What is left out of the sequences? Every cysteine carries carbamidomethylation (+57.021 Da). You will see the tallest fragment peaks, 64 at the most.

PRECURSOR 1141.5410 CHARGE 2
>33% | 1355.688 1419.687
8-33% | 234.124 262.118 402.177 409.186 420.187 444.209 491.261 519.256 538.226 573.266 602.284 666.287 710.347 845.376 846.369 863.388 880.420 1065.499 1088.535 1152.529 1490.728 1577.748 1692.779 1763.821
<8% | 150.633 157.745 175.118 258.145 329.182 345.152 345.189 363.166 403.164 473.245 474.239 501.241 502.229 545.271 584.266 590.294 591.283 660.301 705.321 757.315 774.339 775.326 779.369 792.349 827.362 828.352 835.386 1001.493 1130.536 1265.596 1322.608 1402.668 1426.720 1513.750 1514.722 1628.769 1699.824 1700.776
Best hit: NFTGVADSAPGLSGQTIQESM(+15.99)R 99%
Molecular formula: C94H152N28O36S
Calculated monoisotopic mass: 2281.0645 Da
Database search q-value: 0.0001
Taxon: Marchantia polymorpha
Measured neutral mass: 2281.067 Da
Residues the ladder does not order: N1-F2, P10-L12, G14-Q15, S20-M21
Peaks accounted for:
y1	175.12
a2	234.12
int(TGV)	258.15
b2	262.12
int(TGVA)	329.18
b3-H2O	345.15
y3-CH4SO	345.19
b3	363.17
b4-H2O	402.18
b4-NH3	403.16
y3	409.19
b4	420.19
a5	491.26
b5-H2O	501.24
b5-NH3	502.23
b5	519.26
y4	538.23
b6-NH3	573.27
b6	590.29
y5-CH4SO	602.28
y5	666.29
b7	705.32
y13++	710.35
b8-H2O	774.34
b8-NH3	775.33
y6	779.37
b8	792.35
b9-H2O	845.38
b9-NH3	846.37
b9	863.39
y7	880.42
y9-CH4SO	1001.49
y9	1065.50
y10-CH4SO	1088.54
b12	1130.54
y10	1152.53
y13-CH4SO	1355.69
b15	1402.67
y13	1419.69
y14-CH4SO	1426.72
y14	1490.73
y15-CH4SO	1513.75
y15	1577.75
y16	1692.78
y17-CH4SO	1699.82
y17	1763.82

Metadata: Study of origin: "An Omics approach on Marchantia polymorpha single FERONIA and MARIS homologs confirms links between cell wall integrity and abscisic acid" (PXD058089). The sample derives from Marchantia polymorpha. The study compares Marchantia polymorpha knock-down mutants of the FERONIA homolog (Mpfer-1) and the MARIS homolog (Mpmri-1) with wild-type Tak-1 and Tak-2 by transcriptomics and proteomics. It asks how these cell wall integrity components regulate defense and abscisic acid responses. Proteolysis was carried out with trypsin. Precursors were fragmented using HCD; instrument: Q Exactive Plus.